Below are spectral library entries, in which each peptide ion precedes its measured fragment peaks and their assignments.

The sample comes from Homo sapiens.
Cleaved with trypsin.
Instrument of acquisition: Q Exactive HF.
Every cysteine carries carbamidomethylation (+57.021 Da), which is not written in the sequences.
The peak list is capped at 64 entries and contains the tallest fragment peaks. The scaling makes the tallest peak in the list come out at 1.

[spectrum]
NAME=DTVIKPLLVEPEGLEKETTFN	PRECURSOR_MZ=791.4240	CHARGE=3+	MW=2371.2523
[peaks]
186.087|0.19
189.087|0.20 (a2)
199.108|0.35
217.081|0.22 (b2)
223.108|0.51
227.103|0.42
240.098|0.29
242.186|0.20
251.103|0.46
280.130|0.42 (y2)
284.125|0.29 (internal PEG)
298.140|0.57 (b3-H2O)
299.172|0.17
316.151|0.60 (b3)
324.228|0.17 (internal PLL)
354.140|0.79
355.128|0.22
364.186|0.18
425.176|0.36
426.171|0.19
429.235|0.34 (b4)
432.734|0.17
452.322|0.30 (internal IKPL)
526.249|0.20 (internal PEGLE)
551.391|0.39
552.329|0.24
555.328|0.23
564.247|0.17
567.297|0.28
578.236|0.24
632.804|0.44 (y11 2+)
677.308|0.23
680.434|0.61
739.450|0.24
765.370|0.17
767.451|0.24
783.388|0.20
793.515|0.26
838.519|0.29
864.465|1.00
866.454|0.25
868.405|0.29 (y7)
880.553|0.75 (b8)
906.436|0.24
909.966|0.18
951.492|0.70
967.467|0.21
979.622|0.35 (b9)
985.483|0.28
1022.529|0.38
1038.490|0.37
1040.480|0.39
1108.664|0.73 (b10)
1109.643|0.42
1110.591|0.19
1132.549|0.39
1153.649|0.25
1154.631|0.18
1167.544|0.17 (y10)
1177.622|0.28
1178.607|0.21
1210.619|0.19
1247.581|0.25 (y11-NH3)
1264.607|0.67 (y11)
Estimated probability: 99%